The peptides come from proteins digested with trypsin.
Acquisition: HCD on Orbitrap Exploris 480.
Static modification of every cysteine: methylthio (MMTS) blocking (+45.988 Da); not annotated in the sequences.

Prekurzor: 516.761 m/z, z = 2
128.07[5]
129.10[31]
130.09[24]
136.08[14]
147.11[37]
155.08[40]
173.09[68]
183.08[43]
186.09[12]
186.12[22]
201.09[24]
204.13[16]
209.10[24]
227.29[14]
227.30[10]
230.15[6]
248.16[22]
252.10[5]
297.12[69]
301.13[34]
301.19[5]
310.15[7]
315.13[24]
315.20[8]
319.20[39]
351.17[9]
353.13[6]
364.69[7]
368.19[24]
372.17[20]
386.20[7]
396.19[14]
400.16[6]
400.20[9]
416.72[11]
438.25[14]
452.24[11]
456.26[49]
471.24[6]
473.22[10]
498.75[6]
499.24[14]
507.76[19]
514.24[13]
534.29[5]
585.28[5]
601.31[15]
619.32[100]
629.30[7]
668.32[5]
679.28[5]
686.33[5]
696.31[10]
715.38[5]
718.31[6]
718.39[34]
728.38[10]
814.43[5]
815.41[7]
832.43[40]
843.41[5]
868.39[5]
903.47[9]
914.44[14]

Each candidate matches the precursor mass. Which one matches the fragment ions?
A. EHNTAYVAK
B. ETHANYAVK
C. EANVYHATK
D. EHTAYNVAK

(C)
Matched b and y ions: 3 for A, 3 for B, 12 for C and 3 for D.

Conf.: confident
Peak identities: 619.32 = y5; 297.12 = b3-H2O; 173.09 = a2; 456.26 = y4; 183.08 = b2-H2O; 832.43 = y7; 319.20 = y3; 147.11 = y1; 718.39 = y6; 301.13 = YH internal; 129.10 = y1-H2O; 315.13 = b3; 130.09 = y1-NH3; 209.10 = HA internal; 201.09 = b2; 248.16 = y2; 372.17 = YHA internal; 507.76 = prec-H2O++; 601.31 = y5-H2O; 396.19 = b4-H2O; 438.25 = y4-H2O; 136.08 = Imm-Y; 514.24 = NVYH internal; 186.09 = AN internal; 452.24 = y8++; 416.72 = y7++; 473.22 = YHAT internal; 696.31 = b6-H2O; 903.47 = y8; 400.20 = VYH internal; 310.15 = HAT internal; 815.41 = y7-NH3; 471.24 = VYHA internal; 230.15 = y2-H2O; 301.19 = y3-H2O; 814.43 = y7-H2O; 868.39 = b8-H2O